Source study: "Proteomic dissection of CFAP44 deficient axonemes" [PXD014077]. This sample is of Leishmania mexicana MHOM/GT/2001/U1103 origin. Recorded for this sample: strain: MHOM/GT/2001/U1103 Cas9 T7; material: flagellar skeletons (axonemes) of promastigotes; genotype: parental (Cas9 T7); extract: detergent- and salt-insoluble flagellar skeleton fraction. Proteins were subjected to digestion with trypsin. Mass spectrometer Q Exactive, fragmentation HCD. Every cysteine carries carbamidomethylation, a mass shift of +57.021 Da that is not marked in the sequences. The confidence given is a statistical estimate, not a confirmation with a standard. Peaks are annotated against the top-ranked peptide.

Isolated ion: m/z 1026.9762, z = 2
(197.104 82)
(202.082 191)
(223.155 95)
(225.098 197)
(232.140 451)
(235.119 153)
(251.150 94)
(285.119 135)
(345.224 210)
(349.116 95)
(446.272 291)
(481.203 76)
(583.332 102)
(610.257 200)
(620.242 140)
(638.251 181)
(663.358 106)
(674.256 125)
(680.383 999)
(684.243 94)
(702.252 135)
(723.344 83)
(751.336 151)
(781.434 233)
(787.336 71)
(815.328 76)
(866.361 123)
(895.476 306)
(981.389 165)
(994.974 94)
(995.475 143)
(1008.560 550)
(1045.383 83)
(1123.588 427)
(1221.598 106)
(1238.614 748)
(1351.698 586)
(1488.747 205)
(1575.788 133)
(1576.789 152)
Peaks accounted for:
  197.104 internal-SH-CO
  202.082 b2+
  223.155 internal-HL-CO
  225.098 internal-SH
  232.140 y2+
  235.119 internal-PH
  251.150 internal-HL
  285.119 b3-CH4SO+
  345.224 y3+
  349.116 b3+
  446.272 y4+
  481.203 internal-HLDD
  583.332 y5+
  638.251 b6-CH4SO+
  663.358 y6-NH3+
  674.256 a6+
  680.383 y6+
  684.243 b6-H2O+
  702.252 b6+
  751.336 b7-CH4SO+
  781.434 y7+
  787.336 a7+
  815.328 b7+
  866.361 b8-CH4SO+
  895.476 y8+
  981.389 b9-CH4SO+
  994.974 precursor-CH4SO++
  995.475 precursor-CH4SO++ 13C
  1008.560 y9+
  1045.383 b9+
  1123.588 y10+
  1221.598 y11-NH3+
  1238.614 y11+
  1351.698 y12+
  1488.747 y13+
  1575.788 y14+
  1576.789 y14+ 13C
Likeliest peptide: SNM[+15.9949]ESHLDDLNTPHTIGR (prob. 99%)
Mods: oxidation on M3
Formula: C83H133N27O32S
Monoisotopic mass: 2051.9331 Da
Error: +2.3 ppm
Share of listed intensity explained: 95%
Backbone bonds with an ion: 15 of 17
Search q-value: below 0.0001
From protein: Flagellum targeting protein kharon1 (LMXM_36_5850, E9AU20)
Protein's organism: Leishmania mexicana
Observed mass: 2051.938 Da
Stretches of unproven order: S1-N2, G17-R18